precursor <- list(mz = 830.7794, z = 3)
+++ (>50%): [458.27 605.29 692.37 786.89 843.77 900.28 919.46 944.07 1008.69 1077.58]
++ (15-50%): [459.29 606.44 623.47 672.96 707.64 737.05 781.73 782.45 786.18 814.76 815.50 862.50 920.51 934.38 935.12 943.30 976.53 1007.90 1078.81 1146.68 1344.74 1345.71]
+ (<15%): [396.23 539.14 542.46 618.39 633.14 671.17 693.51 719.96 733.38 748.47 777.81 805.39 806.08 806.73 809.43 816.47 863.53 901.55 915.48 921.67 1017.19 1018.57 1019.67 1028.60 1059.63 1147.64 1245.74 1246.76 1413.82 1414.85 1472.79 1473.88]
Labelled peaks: 458.27 -> y4, 459.29 -> y4 isotope, 605.29 -> y5, 606.44 -> y5 isotope, 618.39 -> b4, 623.47 -> y12^2, 672.96 -> b11^2, 692.37 -> y6, 693.51 -> y6 isotope, 707.64 -> y14^2, 733.38 -> b5, 737.05 -> b12^2, 786.89 -> b13^2, 805.39 -> y7, 806.08 -> b14-H2O^2, 814.76 -> b14^2, 843.77 -> b15^2, 862.50 -> y8, 863.53 -> y8 isotope, 900.28 -> b16^2, 901.55 -> y9-H2O, 919.46 -> y9, 920.51 -> y9 isotope, 943.30 -> b17^2, 976.53 -> b7, 1017.19 -> b18^2, 1018.57 -> y10, 1019.67 -> y10 isotope, 1059.63 -> b8-H2O, 1077.58 -> b8, 1146.68 -> y11, 1147.64 -> y11 isotope, 1245.74 -> y12, 1246.76 -> y12 isotope, 1344.74 -> b11, 1345.71 -> b11 isotope, 1413.82 -> y14, 1472.79 -> b12, 1473.88 -> b12 isotope
Candidate: (+229.16)-GAFIDNETPAVQVGGLSFPSVR (almost certain, 99%)
Modified residues: a TMT 6/10/11-plex tag on the N-terminus | Calculated mass: 2489.3117 Da | Bond coverage: 13 of 21 | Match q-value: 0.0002 | Organism: Paratrimastix pyriformis

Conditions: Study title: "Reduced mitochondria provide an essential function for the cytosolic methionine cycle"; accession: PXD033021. Species of origin: Paratrimastix pyriformis. Experimental condition: material: cells; tmt channels: differential centrifugation subcellular fractions (LOPIT). Proteolysis: trypsin. MS2 spectra: CID, acquired on Orbitrap Fusion. Fragment tolerance: 0.5 m/z.